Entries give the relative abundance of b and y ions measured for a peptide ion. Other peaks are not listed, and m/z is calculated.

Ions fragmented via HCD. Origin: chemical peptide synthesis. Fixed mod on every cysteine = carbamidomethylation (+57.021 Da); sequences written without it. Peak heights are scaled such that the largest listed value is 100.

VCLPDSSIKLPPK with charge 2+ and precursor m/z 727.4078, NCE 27
147.11	10	y1
244.17	6	y2
260.11	72	b2
341.22	45	y3
348.24	3	y6 2+
373.19	28	b3
454.30	5	y4
541.32	33	y10 2+
582.40	3	y5
597.86	23	y11 2+
677.87	8	y12 2+
869.55	9	y8
984.57	5	y9
1081.63	100	y10
1113.60	22	b10
1194.71	18	y11

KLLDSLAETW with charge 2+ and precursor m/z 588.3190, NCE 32
205.10	100	y1
242.19	4	b2
306.14	77	y2
355.27	8	b3
470.30	14	b4
486.27	3	b9 2+
557.33	7	b5
670.41	25	b6
741.45	38	b7
870.49	53	b8
971.54	35	b9

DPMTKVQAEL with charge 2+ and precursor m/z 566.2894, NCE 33
132.10	100	y1
213.09	37	b2
261.14	8	y2
332.18	4	y3
344.13	13	b3
436.22	11	b8 2+
445.18	16	b4
460.24	11	y4
508.78	13	y9 2+
573.27	7	b5
672.34	15	b6
687.40	14	y6
788.45	29	y7
800.40	6	b7
871.43	19	b8
919.49	13	y8
1000.48	6	b9

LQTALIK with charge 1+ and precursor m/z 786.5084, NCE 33
147.11	23	y1
242.15	80	b2
260.20	34	y2
343.20	52	b3
373.28	42	y3
414.23	100	b4
444.32	34	y4
527.32	68	b5
545.37	56	y5
640.40	11	b6
673.42	7	y6

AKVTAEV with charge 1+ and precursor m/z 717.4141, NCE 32
200.14	100	b2
247.13	21	y2
299.21	82	b3
318.17	12	y3
400.26	53	b4
419.21	24	y4
471.29	63	b5
518.28	18	y5
600.34	75	b6
646.38	18	y6

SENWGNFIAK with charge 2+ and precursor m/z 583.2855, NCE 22
147.11	9	y1
217.08	61	b2
218.15	20	y2
331.12	31	b3
331.23	7	y3
418.23	4	y7 2+
475.25	56	y8 2+
478.30	6	y4
517.20	14	b4
539.77	4	y9 2+
592.35	8	y5
649.37	100	y6
688.27	1	b6
835.45	49	y7
948.42	3	b8
949.49	81	y8
1019.46	3	b9

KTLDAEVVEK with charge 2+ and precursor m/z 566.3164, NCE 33
147.11	93	y1
230.15	30	b2
276.16	85	y2
343.23	7	b3
375.22	96	y3
458.26	22	b4
474.29	52	y4
529.30	11	b5
603.33	19	y5
658.34	41	b6
674.37	48	y6
757.41	59	b7
789.40	63	y7
856.48	26	b8
902.48	89	y8
985.52	26	b9
1003.53	100	y9

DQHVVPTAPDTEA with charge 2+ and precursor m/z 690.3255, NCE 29
219.10	5	y2
320.15	10	y3
381.15	24	b3
424.72	3	b8 2+
435.17	1	y4
473.24	1	b9 2+
480.22	58	b4
532.22	61	y5
579.29	100	b5
581.28	8	b11 2+
603.26	8	y6
645.80	3	b12 2+
676.34	2	b6
777.39	5	b7
801.36	18	y8
848.43	47	b8
1060.51	5	b10
1161.55	4	b11

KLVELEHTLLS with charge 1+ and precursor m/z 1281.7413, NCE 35
219.13	4	y2
242.19	4	b2
341.25	12	b3
470.30	22	b4
570.32	52	y5
583.38	29	b5
699.37	9	y6
712.42	57	b6
812.45	5	y7
849.48	100	b7
941.49	5	y8
950.53	86	b8
1040.56	4	y9
1063.61	85	b9
1153.65	2	y10
1176.70	74	b10

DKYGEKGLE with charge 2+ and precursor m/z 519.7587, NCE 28
148.06	39	y1
244.13	67	b2
261.14	7	y2
318.17	3	y3
361.18	2	b6 2+
389.69	2	b7 2+
398.20	2	y7 2+
407.19	31	b3
446.23	22	b8 2+
462.25	60	y8 2+
464.21	3	b4
575.30	6	y5
593.26	5	b5
632.33	58	y6
721.35	7	b6
778.37	6	b7
795.39	100	y7
891.46	11	b8

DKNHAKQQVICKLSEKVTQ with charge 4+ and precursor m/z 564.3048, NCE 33
147.08	100	y1
244.13	45	b2
248.12	29	y2
283.64	1	b5 2+
347.19	3	y3
347.69	7	b6 2+
358.17	5	b3
411.71	11	b7 2+
466.77	3	y8 2+
475.29	7	y4
475.74	12	b8 2+
495.23	8	b4
521.95	14	b13 3+
525.28	25	b9 2+
546.79	8	y9 2+
563.65	4	y14 3+
566.27	10	b5
581.82	14	b10 2+
587.33	4	y15 3+
603.33	16	y10 2+
604.33	11	y5
633.02	5	y16 3+
636.68	4	b16 3+
652.87	5	y11 2+
661.84	14	b11 2+
669.70	8	b17 3+
691.36	37	y6
694.36	7	b6
703.38	10	b18 3+
716.90	4	y12 2+
725.88	11	b12 2+
804.45	11	y7
1049.55	3	b9
1162.63	3	b10

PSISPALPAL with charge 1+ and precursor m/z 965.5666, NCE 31
185.09	21	b2
203.14	2	y2
298.18	28	b3
300.19	100	y3
385.21	87	b4
413.28	20	y4
482.26	11	b5
553.30	83	b6
581.37	43	y6
666.38	89	b7
668.40	11	y7
763.43	8	b8
834.47	7	b9

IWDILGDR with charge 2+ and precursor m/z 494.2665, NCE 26
175.12	4	y1
300.17	23	b2
347.17	14	y3
415.20	19	b3
437.72	4	y7 2+
460.25	20	y4
528.28	3	b4
573.34	19	y5
688.36	100	y6
874.44	25	y7